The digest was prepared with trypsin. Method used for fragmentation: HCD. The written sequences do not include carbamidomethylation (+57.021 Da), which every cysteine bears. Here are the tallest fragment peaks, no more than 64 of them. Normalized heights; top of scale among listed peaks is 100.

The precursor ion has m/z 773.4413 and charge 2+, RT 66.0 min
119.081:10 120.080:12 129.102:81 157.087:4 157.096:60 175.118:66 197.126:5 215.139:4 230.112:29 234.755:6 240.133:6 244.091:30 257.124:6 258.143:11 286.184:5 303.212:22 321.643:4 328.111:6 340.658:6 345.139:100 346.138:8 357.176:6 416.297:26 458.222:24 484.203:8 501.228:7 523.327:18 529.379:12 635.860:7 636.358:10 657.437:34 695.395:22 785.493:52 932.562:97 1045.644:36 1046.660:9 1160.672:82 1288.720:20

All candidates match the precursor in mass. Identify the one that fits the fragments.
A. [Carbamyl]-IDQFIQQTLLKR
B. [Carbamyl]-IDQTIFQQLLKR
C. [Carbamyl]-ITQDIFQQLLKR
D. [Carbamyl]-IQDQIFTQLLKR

C; [Carbamyl]-ITQDIFQQLLKR. Looking at matched b and y ions, we get 6 for A, 12 for B, 15 for C and 7 for D.

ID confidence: 99%
Identified fragments:
mz,ion
345.14,int. TQD
932.56,y(7)
1160.67,y(9)
129.10,a(1)
175.12,y(1)
157.10,b(1)
785.49,y(6)
1045.64,y(8)
657.44,y(5)
244.09,int. QD
230.11,int. TQ
416.30,y(3)
458.22,int. TQDI
303.21,y(2)
695.40,y(11)^2+
1288.72,y(10)
523.33,y(8)^2+
120.08,imm. F
529.38,y(4)
258.14,b(2)
636.36,y(10)-NH3^2+
484.20,b(4)-NH3
635.86,y(10)-H2O^2+
501.23,b(4)
257.12,int. QQ
240.13,b(2)-H2O
357.18,int. QDI
286.18,y(2)-NH3